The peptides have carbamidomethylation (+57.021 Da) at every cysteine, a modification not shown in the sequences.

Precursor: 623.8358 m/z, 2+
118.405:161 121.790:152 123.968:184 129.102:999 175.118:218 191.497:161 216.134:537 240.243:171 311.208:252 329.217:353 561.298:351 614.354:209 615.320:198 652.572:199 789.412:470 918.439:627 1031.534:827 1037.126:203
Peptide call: SKLELDEEKR
Confidence: near certain
Modified residues: none | Elemental formula: C52H91N15O20 | Calculated mass: 1245.6565 Da | Error: +0.5 ppm | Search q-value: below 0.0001 | Protein match: Spore photoproduct lyase (BATR1942_04730, A0ABM5LVC8) | Protein's organism: Bacillus atrophaeus | Observed mass: 1245.657 Da
Labelled peaks: 175.118 is y(1)+ | 216.134 is b(2)+ | 311.208 is b(3)-H2O+ | 329.217 is b(3)+ | 561.298 is y(4)+ | 615.320 is p-NH3++ | 789.412 is y(6)+ | 1031.534 is y(8)+

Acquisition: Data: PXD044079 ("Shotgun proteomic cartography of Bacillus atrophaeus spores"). Sample species: Bacillus atrophaeus ATCC 9372. Experimental condition: strain: ATCC 9372; material: spores; extract: SDS-PAGE single band, trypsin digest. Enzyme used for proteolysis: trypsin. The instrument was Q Exactive HF.